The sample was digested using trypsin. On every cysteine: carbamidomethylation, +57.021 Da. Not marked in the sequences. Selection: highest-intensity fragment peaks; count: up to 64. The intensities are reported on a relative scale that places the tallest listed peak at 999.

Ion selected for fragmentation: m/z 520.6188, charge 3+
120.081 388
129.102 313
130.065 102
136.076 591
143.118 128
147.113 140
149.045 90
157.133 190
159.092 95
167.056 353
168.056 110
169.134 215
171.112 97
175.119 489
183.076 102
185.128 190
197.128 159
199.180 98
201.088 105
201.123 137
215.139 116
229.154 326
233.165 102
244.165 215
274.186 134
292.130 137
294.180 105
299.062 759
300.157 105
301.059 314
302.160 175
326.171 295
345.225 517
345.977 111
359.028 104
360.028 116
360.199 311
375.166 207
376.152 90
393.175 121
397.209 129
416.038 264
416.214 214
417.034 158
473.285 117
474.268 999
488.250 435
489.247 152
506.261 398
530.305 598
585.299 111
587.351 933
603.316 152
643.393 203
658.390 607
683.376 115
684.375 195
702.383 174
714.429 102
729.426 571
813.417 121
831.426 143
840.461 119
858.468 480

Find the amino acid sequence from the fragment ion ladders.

Since the precursor at m/z 520.6188 has charge 3+, its neutral mass is 1558.835 Da.

Starting from water plus a proton (19.018), the y series reads from the C-terminus:
y1 175.119: +156.101 = R
y2 274.186: +99.067 = V
y3 345.225: +71.039 = A
y4 474.268: +129.043 = E
y5 587.351: +113.083 = L/I
y6 658.390: +71.039 = A
y7 729.426: +71.036 = A
y8 858.468: +129.042 = E
Last y ion to whole peptide (MH+): 701.37 = residues not identified by this step

b ions, from the N-terminus, starting at a proton (1.007):
b2 292.130: +291.123 = possibly Q + Y (order not shown)
b3 393.175: +101.045 = T
b4 506.261: +113.086 = L/I
b5 603.316: +97.055 = P
b6 702.383: +99.067 = V
b7 831.426: +129.043 = E

Putting the steps together: <gap 291.123>TLPVEAALEAVR. This is not a full sequence. Each L may be isoleucine.

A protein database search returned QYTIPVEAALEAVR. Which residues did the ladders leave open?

291.123: QY, 291.122 by calculation
Total: 1558.836 Da calculated, 1558.835 Da from the precursor.

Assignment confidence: 0.99
Peak labels:
136.076	Imm-Y
143.118	int. AV-CO
157.133	int. AL-CO
169.134	int. PV-CO
171.112	int. AV
175.119	y1
183.076	int. EA-H2O
185.128	int. AL
197.128	int. PV
201.088	int. EA
215.139	int. TI
274.186	y2
292.130	b2
294.180	y5++
300.157	int. VEA
326.171	int. PVE
345.225	y3
375.166	b3-H2O
376.152	b3-NH3
393.175	b3
397.209	int. PVEA
474.268	y4
488.250	b4-H2O
506.261	b4
585.299	b5-H2O
587.351	y5
603.316	b5
658.390	y6
684.375	b6-H2O
702.383	b6
729.426	y7
813.417	b7-H2O
831.426	b7
840.461	y8-H2O
858.468	y8